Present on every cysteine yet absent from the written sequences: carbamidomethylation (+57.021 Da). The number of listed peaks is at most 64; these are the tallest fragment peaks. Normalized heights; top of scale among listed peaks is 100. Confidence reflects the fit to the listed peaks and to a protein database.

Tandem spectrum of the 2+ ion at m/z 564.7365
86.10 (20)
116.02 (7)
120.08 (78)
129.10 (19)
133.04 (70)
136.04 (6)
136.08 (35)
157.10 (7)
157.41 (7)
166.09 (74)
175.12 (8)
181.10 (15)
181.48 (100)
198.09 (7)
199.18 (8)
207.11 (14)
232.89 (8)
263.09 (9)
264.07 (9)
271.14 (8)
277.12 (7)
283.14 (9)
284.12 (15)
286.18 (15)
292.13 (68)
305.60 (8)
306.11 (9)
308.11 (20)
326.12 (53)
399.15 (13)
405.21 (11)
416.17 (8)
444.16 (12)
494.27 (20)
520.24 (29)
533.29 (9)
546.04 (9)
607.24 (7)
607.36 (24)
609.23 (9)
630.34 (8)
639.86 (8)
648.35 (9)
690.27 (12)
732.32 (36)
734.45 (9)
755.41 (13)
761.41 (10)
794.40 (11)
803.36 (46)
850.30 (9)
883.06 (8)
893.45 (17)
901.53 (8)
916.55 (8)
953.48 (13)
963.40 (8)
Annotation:
166.09 y1
326.12 y2
609.23 y5
292.13 b2
405.21 b3
520.24 b4
732.32 b6
803.36 b7
963.40 b8
308.11 y2-H2O
284.12 internal-PDA
399.15 internal-DPDA
444.16 internal-PDAC
86.10 Imm-L/I
120.08 Imm-F
133.04 Imm-C(cam)
136.08 Imm-Y
Best candidate: YQIDPDACF (confidence 0.99)
PTMs: only the fixed ones
Elemental formula: C50H69N11O17S
Precursor error: -0.8 ppm
Explained intensity: 55%
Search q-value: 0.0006
Taxon: Homo sapiens
Observed mass: 1127.458 Da

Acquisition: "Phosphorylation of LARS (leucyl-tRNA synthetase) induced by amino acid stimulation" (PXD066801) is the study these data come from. The biological material was derived from Homo sapiens. Conditions of this sample: strain: HEK293T; material: cells; genotype: overexpression of FLAG-tagged LARS; extract: anti-FLAG affinity purification, in-gel digest of LARS band. The digestion used trypsin. Acquired on Orbitrap Eclipse.